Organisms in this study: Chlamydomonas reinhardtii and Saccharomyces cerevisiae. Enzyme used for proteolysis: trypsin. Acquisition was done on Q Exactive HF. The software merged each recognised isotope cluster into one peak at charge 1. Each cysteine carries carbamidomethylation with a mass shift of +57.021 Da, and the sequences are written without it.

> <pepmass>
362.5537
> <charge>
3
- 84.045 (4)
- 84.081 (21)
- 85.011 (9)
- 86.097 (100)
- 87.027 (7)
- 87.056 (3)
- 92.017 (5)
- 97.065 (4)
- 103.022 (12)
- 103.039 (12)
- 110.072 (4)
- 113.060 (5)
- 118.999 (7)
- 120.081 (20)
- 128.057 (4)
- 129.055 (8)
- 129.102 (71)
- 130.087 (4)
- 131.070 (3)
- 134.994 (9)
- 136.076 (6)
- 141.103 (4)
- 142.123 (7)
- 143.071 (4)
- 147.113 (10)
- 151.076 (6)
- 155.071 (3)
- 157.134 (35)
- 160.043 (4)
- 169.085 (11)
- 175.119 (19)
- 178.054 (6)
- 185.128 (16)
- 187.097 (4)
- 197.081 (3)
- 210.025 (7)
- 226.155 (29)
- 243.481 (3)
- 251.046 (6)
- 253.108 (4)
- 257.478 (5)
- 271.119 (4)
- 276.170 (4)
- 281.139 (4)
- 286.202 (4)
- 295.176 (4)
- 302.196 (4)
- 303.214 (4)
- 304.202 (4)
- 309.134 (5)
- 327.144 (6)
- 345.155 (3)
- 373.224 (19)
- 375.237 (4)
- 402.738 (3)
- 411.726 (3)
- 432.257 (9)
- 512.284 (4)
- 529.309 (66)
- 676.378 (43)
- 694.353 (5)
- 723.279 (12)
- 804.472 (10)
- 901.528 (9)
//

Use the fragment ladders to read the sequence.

The precursor ion (m/z 362.5537, charge 3+) has a neutral mass of 1084.639 Da.

y ions, from the C-terminus, starting at water plus a proton (19.018):
y1 175.119: +156.101 = R
y3 375.237: +200.118 = possibly L/I + S, or T + V (order not shown)
y4 432.257: +57.020 = G
y5 529.309: +97.052 = P
y6 676.378: +147.069 = F
y7 804.472: +128.094 = K
y8 901.528: +97.056 = P
How far from the last y ion to MH+? 184.12 = possibly A + L/I (order not shown)

What the steps support is [gap 184.12]PKFPG[gap 200.118]R; they leave the rest open.

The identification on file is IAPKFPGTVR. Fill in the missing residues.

- IA: calculated 184.121, observed 184.12
- TV: calculated 200.116, observed 200.118
Whole peptide: calculated 1084.639 Da, measured 1084.639.

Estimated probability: 99%
Annotation:
ion	m/z
y1	175.119
y3	375.237
y4	432.257
y5	529.309
y6	676.378
y7	804.472
y7^2	402.738
y8	901.528
b2	185.128
y5-NH3	512.284
a2	157.134
internal PK	226.155
internal KF	276.170
internal PKF	373.224
imm K-NH3	84.081
imm L/I	86.097
imm F	120.081